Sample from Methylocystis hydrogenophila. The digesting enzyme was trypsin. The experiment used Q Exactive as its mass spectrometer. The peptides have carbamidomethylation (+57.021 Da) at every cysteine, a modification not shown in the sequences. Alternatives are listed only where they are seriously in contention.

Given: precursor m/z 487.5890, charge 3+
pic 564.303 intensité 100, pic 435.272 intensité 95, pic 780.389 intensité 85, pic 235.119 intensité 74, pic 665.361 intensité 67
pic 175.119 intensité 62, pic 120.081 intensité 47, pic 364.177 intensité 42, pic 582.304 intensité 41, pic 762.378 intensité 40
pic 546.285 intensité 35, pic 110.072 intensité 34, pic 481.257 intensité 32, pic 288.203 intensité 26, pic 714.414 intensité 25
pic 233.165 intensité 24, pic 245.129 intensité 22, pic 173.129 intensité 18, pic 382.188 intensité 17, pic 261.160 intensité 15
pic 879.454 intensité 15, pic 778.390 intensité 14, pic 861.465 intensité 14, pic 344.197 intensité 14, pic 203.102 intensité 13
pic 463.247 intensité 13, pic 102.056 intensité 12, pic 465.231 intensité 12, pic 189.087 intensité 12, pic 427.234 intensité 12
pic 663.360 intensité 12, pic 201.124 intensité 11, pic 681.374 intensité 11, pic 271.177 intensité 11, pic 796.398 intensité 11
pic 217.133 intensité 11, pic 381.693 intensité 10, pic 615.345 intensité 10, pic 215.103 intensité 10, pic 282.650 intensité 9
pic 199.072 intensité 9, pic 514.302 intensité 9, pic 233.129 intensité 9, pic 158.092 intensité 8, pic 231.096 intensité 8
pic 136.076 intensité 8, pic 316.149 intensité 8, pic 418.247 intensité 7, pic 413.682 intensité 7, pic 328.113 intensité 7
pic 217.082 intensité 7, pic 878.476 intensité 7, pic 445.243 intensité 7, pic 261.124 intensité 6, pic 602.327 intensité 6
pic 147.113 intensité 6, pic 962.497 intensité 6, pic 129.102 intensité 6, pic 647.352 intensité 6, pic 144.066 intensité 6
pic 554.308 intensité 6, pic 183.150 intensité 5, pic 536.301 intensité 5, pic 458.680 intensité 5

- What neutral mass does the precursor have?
  In daltons, 1459.745, from (m/z − 1.00728) × 3.

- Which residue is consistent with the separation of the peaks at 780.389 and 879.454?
  A residue mass of 99.068, that of valine (V), matches the observed gap of 99.065.

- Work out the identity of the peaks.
  175.119 y1, 288.203 y2, 435.272 y3, 665.361 y5, 780.389 y6, 879.454 y7, 235.119 b2, 382.188 b3, 481.257 b4, 582.304 b5, 681.374 b6, 796.398 b7, 158.092 y1-NH3, 271.177 y2-NH3, 418.247 y3-NH3, 647.352 y5-H2O, 762.378 y6-H2O, 381.693 y6-H2O^2, 962.497 y8-H2O, 364.177 b3-H2O, 463.247 b4-H2O, 282.650 b5-H2O^2, 663.360 b6-H2O, 778.390 b7-H2O, 554.308 a5, 173.129 internal-VT-CO, 189.087 internal-DT-CO, 199.072 internal-DT-H2O, 201.124 internal-VT, 203.102 internal-TE-CO, 215.103 internal-VD, 217.082 internal-DT, 217.133 internal-PF-CO, 231.096 internal-TE, 233.165 internal-FL-CO, 245.129 internal-PF, 261.160 internal-FL, 316.149 internal-TVD, 344.197 internal-PFV, 445.243 internal-PFVT, 102.056 imm(E), 110.072 imm(H), 120.081 imm(F)

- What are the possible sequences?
  1) HPFVTVDTEFLR (0.99)

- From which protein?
  Ribonuclease D (rnd, A0A9W6GU94, Methylocystis echinoides), residues 20 to 31; it is shared, with other genes numbering 1.

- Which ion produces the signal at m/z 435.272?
  That's y3 at m/z 435.272, in other words the last 3 residues (FLR), charge 1+.

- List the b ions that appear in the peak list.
  b2, b3, b4, b5, b6 and b7.

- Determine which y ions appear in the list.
  y1, y2, y3, y5, y6 and y7.